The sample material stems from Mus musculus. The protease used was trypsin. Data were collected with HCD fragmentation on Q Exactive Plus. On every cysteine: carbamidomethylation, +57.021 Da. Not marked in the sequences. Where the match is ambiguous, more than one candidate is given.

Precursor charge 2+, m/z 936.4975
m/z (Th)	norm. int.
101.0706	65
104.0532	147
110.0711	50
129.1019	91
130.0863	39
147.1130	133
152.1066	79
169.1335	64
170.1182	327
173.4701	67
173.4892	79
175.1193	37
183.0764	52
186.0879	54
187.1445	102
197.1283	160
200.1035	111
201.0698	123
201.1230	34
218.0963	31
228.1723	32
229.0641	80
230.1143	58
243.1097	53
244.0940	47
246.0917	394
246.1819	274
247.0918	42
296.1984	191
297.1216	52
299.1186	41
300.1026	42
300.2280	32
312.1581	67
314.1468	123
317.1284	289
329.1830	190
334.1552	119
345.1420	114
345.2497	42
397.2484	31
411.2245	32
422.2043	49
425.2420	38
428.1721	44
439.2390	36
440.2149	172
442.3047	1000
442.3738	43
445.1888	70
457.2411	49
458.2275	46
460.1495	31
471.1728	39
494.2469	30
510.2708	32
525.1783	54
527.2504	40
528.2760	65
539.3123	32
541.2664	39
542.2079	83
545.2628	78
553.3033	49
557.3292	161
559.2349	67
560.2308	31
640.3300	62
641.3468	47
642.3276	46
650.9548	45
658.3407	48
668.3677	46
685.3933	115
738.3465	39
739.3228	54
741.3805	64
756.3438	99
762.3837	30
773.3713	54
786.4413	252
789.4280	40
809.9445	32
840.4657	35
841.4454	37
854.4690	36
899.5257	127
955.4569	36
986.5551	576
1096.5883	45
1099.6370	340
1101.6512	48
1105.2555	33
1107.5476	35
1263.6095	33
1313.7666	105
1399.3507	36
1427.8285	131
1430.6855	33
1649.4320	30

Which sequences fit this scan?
{"MNAQNK(hib)LSLTQDPVVK": "very likely, 90%"}

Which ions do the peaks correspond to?
101.0706 immonium Q, 104.0532 immonium M, 129.1019 y1-H2O, 130.0863 y1-NH3, 147.1130 y1, 169.1335 int. PV-CO, 186.0879 int. NA, 197.1283 int. PV, 200.1035 int. AQ, 201.1230 int. LS, 218.0963 a2, 228.1723 y2-H2O, 229.0641 b2-NH3, 230.1143 int. TQ, 243.1097 int. QN, 244.0940 int. QD, 246.0917 b2, 246.1819 y2, 296.1984 int. PVV, 299.1186 b3-H2O, 300.1026 b3-NH3, 312.1581 int. DPV, 314.1468 int. NAQ, 317.1284 b3, 329.1830 int. NK(hib), 345.1420 int. TQD, 345.2497 y3, 411.2245 int. DPVV, 440.2149 int. QDPV, 442.3047 y4, 445.1888 b4, 457.2411 int. QNK(hib), 458.2275 int. LTQD, 528.2760 int. AQNK(hib), 539.3123 y5-H2O, 542.2079 b5-NH3, 557.3292 y5, 559.2349 b5, 658.3407 b11++, 668.3677 y6-NH3, 685.3933 y6, 756.3438 b6-NH3, 773.3713 b6, 786.4413 y7, 899.5257 y8, 955.4569 b8-H2O, 986.5551 y9, 1099.6370 y10, 1313.7666 y11, 1427.8285 y12, 1430.6855 b12

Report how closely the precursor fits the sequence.
Calculated m/z 936.4984 implies an error of -1.0 ppm.

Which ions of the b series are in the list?
b2, b3, b4, b5, b6, b11 and b12.

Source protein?
Heat shock 70 kDa protein 4L (Hspa4l, P48722), residues 752 to 767.

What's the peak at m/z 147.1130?
m/z 147.1130 = y1; the last residue (K), charge 1+.